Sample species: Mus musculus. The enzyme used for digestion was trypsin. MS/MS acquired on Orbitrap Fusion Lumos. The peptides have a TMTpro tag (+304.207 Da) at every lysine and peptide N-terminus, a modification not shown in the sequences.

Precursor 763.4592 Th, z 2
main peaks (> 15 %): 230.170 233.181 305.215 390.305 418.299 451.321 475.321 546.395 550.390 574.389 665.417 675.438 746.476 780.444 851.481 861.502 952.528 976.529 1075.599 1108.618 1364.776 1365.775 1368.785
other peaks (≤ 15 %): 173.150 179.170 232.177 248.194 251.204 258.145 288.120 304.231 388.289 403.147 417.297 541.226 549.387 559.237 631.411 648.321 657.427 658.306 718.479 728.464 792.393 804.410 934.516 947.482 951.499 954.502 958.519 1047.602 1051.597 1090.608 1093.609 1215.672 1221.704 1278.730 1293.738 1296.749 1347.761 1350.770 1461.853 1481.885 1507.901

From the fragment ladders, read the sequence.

At charge 2+, a precursor m/z of 763.4592 gives a neutral mass of 1524.904 Da.

For the y series, read from the C-terminus and start from water plus a proton (19.018):
y1 451.321: +432.303 = K(+304.21)
y2 550.390: +99.069 = V
y3 665.417: +115.027 = D
y4 780.444: +115.027 = D
y5 851.481: +71.037 = A
y6 952.528: +101.047 = T
y7 1051.597: +99.069 = V
y8 1108.618: +57.021 = G
Last y ion to MH+: 417.29 = L/I with the terminal +304.21

b series, reading in from the N-terminus, initial value a proton (1.007):
b1 418.299: +417.292 = L/I with the terminal +304.21
b2 475.321: +57.022 = G
b3 574.389: +99.068 = V
b4 675.438: +101.049 = T
b5 746.476: +71.038 = A
b6 861.502: +115.026 = D
b7 976.529: +115.027 = D
b8 1075.599: +99.070 = V
From the last b ion to the whole peptide (MH+, less water): 432.30 = K(+304.21)

The peptide matched here is LGVTADDVK; its mass is calculated as 1524.901 Da. Telling L from I takes more than these masses.

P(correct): 99%
Fragment assignments: int(GVT) at 258.145, int(TAD) at 288.120, whole tag at 305.215, a1 at 390.305, int(TADD) at 403.147, b1 at 418.299, y1 at 451.321, b2 at 475.321, a3 at 546.395, y2 at 550.390, b3 at 574.389, b4-H2O at 657.427, y3 at 665.417, b4 at 675.438, a5 at 718.479, b5-H2O at 728.464, b5 at 746.476, y4 at 780.444, y5 at 851.481, b6 at 861.502, y6-H2O at 934.516, y6 at 952.528, b7-H2O at 958.519, b7 at 976.529, a8 at 1047.602, y7 at 1051.597, b8 at 1075.599, y8-H2O at 1090.608, y8 at 1108.618